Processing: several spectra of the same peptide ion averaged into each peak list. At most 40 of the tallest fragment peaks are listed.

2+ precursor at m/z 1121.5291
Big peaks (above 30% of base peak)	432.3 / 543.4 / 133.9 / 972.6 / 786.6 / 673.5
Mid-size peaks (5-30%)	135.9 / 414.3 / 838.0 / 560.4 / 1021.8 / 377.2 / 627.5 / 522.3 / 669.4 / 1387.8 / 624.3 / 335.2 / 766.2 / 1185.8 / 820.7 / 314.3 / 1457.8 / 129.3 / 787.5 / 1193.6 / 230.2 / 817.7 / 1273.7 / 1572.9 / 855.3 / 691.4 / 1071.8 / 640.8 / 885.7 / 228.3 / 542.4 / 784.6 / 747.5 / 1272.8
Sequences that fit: {"YEDNFDAN[Deamidated]SNVSVIIQPTSK": "medium, 65%", "YEDNFDANSN[Deamidated]VSVIIQPTSK": "very low, 35%"}
Localization is not certain.
Peaks accounted for for the first candidate: 335.2 -> y3; 432.3 -> y4; 560.4 -> y5; 673.5 -> y6; 786.6 -> y7; 885.7 -> y8; 972.6 -> y9; 1071.8 -> y10; 1185.8 -> y11; 1272.8 -> y12; 1387.8 -> y13; 522.3 -> b4; 669.4 -> b5; 855.3 -> b7; 414.3 -> y4-H2O; 542.4 -> y5-H2O; 543.4 -> y5-NH3; 766.2 -> b6-H2O

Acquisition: Organism: Zea mays. The method of fragmentation was HCD. The fragment scans are low resolution (about ±0.5 m/z).